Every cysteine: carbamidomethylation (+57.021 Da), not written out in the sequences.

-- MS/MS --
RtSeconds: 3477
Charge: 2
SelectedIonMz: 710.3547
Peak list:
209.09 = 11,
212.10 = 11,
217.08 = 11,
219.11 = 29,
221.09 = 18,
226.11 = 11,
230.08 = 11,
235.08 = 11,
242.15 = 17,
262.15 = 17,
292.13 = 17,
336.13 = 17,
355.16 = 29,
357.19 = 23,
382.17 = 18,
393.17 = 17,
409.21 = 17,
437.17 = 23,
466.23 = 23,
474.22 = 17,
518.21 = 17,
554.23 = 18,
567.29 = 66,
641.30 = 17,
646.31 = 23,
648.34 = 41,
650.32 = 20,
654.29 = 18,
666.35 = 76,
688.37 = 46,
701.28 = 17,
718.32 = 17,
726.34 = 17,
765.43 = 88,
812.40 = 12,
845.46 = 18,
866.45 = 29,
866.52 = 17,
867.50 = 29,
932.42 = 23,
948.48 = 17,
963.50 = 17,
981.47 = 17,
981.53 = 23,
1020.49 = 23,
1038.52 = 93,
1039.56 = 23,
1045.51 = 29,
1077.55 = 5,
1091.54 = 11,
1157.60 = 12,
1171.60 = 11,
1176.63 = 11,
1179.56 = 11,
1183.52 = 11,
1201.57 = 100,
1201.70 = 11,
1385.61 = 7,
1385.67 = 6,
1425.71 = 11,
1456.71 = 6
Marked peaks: 262.15 y2 +SR; 466.23 y4 +GF; 567.29 y5 +T; 666.35 y6 +V; 765.43 y7 +V; 1038.52 y10 +GDT; 1201.57 y11 +Y; 219.11 b2 +AF; 382.17 b3 +Y; 554.23 b5 +GD; 648.34 y6-H2O; 963.50 y9-H2O; 1020.49 y10-H2O; 217.08 internal DT; 221.09 internal YG
Shortlist:
- AFYGDTVVTGFSR, 90%
Modifications: none; Theoretical neutral mass: 1418.6830 Da; Precursor error: +8.3 ppm; Share of listed intensity explained: 45%; Bonds covered: 8 of 12; Protein match: Methylcrotonoyl-CoA carboxylase beta chain, mitochondrial (mccc2, A0A8C7LUU8); Organism: Oncorhynchus mykiss; Residues the ladder does not order: A1-F2, G4-D5, G10-F11, S12-R13

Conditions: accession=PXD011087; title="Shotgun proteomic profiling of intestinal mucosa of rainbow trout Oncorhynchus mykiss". The material is from Oncorhynchus mykiss. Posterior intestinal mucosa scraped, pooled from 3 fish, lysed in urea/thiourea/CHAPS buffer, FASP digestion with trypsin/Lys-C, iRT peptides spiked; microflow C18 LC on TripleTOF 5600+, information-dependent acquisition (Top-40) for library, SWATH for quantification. Digested with trypsin. Acquisition was done on TripleTOF 5600.